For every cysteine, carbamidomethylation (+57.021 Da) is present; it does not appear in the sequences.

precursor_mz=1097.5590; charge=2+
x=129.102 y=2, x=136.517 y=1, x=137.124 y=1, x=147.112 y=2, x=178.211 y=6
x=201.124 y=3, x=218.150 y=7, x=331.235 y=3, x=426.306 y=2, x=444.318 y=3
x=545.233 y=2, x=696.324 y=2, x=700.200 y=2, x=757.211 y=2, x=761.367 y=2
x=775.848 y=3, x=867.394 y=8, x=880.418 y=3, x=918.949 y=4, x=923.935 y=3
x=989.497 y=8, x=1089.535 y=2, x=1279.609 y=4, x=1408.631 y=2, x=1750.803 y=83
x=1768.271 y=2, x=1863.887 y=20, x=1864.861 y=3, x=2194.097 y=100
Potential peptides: {"SLLEQGHDRQDELNDLLAK": "99%"}
Mods: none
Monoisotopic mass: 2193.1026 Da
Error: +0.4 ppm
Explained intensity: 51%
Cleavages seen: 8 of 18
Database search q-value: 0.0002
Source protein: Laminin subunit gamma-1 (LOC113499965, A0A7E5W6Z5)
Location: 1341-1359
Residues whose order the peaks leave open: S1-L2, L3-D8, R9-D11, E12-L13, N14-D15
Assignments:
x=129.102 y=2 "y1-H2O", x=136.517 y=1 "?", x=137.124 y=1 "?", x=147.112 y=2 "y1", x=178.211 y=6 "?"
x=201.124 y=3 "b2", x=218.150 y=7 "y2", x=331.235 y=3 "y3", x=426.306 y=2 "y4-H2O", x=444.318 y=3 "y4"
x=545.233 y=2 "?", x=696.324 y=2 "?", x=700.200 y=2 "?", x=757.211 y=2 "?", x=761.367 y=2 "b13²⁺"
x=775.848 y=3 "?", x=867.394 y=8 "b15-NH3²⁺", x=880.418 y=3 "b8", x=918.949 y=4 "?", x=923.935 y=3 "b16-NH3²⁺"
x=989.497 y=8 "?", x=1089.535 y=2 "?", x=1279.609 y=4 "b11", x=1408.631 y=2 "?", x=1750.803 y=83 "b15"
x=1768.271 y=2 "?", x=1863.887 y=20 "b16", x=1864.861 y=3 "?", x=2194.097 y=100 "?"

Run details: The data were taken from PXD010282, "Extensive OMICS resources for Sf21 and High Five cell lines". Species in the dataset: Spodoptera frugiperda and Trichoplusia ni. Protease for the digest: trypsin. Processing: isotope clusters collapsed and converted to charge 1; other peaks left as measured.